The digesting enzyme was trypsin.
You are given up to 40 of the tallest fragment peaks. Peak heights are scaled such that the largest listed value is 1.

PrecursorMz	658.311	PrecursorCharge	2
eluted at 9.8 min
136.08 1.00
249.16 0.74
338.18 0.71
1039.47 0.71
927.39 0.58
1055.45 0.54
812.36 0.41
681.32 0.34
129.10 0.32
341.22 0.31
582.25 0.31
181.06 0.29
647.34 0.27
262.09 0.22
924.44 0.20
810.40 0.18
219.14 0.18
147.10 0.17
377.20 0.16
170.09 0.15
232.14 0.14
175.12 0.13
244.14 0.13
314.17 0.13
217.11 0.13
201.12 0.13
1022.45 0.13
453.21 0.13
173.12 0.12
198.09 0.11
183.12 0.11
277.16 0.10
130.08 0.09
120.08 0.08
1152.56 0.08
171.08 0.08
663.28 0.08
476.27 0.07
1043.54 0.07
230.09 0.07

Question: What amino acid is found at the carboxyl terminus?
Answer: Residue: lysine (K).

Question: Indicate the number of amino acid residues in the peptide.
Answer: Length: 11 residues.

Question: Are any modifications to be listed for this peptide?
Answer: Modifications to report: none.

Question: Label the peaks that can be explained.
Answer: {"y3 +TEK": 377.20, "y4 +V": 476.27, "y6 +GN": 647.34, "y7 +Y": 810.40, "y8 +N": 924.44, "y9 +D": 1039.47, "y10 +I": 1152.56, "b2 +YI": 277.16, "b9-H2O": 1022.45, "a2": 249.16, "immonium Y": 136.08}

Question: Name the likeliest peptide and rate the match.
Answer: {"YIDNYGNVTEK": "99%"}

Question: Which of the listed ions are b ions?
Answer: b2.

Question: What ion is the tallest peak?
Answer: The ion immonium Y gives the peak at m/z 136.08; it corresponds to the immonium ion of tyrosine.

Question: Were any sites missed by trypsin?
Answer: Missed cleavages: none.

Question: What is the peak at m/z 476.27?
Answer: m/z: 476.27 | Ion: y4 | Description: the last 4 residues (VTEK), charge 1+